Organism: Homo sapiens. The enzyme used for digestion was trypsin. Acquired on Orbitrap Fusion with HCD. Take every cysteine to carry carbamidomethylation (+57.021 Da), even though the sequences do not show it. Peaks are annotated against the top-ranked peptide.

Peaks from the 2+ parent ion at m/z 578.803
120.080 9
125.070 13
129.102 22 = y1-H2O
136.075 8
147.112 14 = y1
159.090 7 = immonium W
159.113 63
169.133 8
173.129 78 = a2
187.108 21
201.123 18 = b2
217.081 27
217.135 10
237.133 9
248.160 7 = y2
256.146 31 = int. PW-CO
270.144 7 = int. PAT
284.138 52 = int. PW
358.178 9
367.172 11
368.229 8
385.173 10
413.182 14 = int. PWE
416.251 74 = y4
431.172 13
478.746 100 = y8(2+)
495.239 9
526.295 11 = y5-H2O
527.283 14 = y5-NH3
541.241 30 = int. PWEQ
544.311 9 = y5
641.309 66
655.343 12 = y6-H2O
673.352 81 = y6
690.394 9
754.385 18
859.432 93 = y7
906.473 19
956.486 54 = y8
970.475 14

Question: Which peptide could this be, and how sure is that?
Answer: TVPWEQPATK [very strong, 99%]

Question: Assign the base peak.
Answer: m/z 478.746 represents y8(2+), namely the last 8 residues (PWEQPATK), charge 2+.

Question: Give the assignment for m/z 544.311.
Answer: The peak at m/z 544.311 belongs to y5, i.e. the last 5 residues (QPATK), charge 1+.